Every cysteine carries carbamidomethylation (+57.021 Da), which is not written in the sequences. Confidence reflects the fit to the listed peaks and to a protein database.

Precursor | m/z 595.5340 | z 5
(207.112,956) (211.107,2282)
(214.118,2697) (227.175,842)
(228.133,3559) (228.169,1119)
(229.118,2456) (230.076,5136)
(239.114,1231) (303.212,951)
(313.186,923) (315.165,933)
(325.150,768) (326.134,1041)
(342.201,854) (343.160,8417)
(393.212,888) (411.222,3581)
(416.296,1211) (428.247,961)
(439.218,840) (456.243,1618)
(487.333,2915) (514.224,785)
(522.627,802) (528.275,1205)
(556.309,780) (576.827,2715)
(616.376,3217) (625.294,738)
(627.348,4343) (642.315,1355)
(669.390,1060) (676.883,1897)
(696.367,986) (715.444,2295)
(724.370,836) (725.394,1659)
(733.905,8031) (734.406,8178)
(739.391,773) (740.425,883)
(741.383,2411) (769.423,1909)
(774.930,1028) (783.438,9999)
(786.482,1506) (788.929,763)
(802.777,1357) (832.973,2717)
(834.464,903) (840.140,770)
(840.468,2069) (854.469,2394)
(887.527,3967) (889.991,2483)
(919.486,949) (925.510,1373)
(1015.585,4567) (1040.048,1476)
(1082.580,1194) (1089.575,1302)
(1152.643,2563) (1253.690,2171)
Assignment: INDIIVKVNDANVVNVTHQTAVEALKR 99%
Precursor error: -2.4 ppm
Matched intensity: 82%
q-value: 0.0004
Ions assigned:
ion	m/z
b2-17	211.107
int(VN)	214.118
int(II)	227.175
b2	228.133
int(VK)	228.169
int(DI)	229.118
int(ND)	230.076
int(TH)	239.114
y2	303.212
int(NVV)	313.186
a3	315.165
b3-18	325.150
b3-17	326.134
int(DII)	342.201
b3	343.160
y3	416.296
a4	428.247
b4-17	439.218
b4	456.243
y4	487.333
y14^3	522.627
y10^2	576.827
y5	616.376
y11^2	627.348
y12^2	676.883
y6	715.444
y13-17^2	725.394
y13^2	733.905
y13^2 13C	734.406
y21^3	769.423
y14-17^2	774.930
y14^2	783.438
y7	786.482
y15^2	832.973
y23^3	840.140
y23^3 13C	840.468
y8	887.527
y16^2	889.991
y17^2	925.510
y9	1015.585
y19^2	1040.048
y20^2	1089.575
y10	1152.643
y11	1253.690

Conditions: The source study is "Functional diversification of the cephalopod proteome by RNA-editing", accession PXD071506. Species in the dataset: Homo sapiens and Doryteuthis pealeii. The digest was prepared with trypsin. Instrument: Orbitrap Exploris 480 (fragmentation by HCD).